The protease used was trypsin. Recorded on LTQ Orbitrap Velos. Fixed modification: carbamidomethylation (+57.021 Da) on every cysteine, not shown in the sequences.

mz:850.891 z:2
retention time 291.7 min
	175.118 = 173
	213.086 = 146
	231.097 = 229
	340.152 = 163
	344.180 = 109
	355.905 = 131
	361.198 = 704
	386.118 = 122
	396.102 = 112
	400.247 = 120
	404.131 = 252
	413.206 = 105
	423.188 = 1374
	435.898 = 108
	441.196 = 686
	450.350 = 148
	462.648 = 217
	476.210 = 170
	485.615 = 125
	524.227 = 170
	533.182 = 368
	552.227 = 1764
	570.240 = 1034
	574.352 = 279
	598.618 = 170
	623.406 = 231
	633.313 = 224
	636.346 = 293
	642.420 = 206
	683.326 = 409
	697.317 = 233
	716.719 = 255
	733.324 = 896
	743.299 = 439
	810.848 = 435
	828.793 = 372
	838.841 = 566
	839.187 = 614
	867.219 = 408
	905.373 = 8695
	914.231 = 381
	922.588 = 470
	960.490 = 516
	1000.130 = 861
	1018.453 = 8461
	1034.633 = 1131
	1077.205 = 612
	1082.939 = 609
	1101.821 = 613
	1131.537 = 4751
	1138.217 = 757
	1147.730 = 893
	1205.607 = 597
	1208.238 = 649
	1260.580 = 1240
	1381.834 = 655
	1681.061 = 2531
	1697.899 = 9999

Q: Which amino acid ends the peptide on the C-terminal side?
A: R, that is, arginine.

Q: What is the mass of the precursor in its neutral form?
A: Computed: 1699.767 Da. Method: (m/z − 1.00728) × 2.

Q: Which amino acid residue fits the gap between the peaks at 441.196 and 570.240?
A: gap=129.044; residue=glutamate (E); residue mass=129.043

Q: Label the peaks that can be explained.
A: 175.118 is y1, 213.086 is a2, 231.097 is int. TE, 340.152 is b3, 344.180 is int. TEI, 361.198 is y2, 423.188 is b4-H2O, 441.196 is b4, 552.227 is b5-H2O, 570.240 is b5, 683.326 is b6, 733.324 is y5, 905.373 is y7, 1018.453 is y8, 1131.537 is y9, 1260.580 is y10

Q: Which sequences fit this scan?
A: (-17.03)-QEVTEILGDEQDWR, 99%

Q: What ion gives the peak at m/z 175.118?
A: mz=175.118; ion=y1; description=the last residue (R), charge 1+

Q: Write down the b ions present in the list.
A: b3, b4, b5 and b6.

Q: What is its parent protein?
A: Cytochrome P450 (LOC112279045, A9RQU3), residues 364 to 377 (not unique: other genes encoding it, 1).

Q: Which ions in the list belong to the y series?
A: y1, y2, y5, y7, y8, y9 and y10.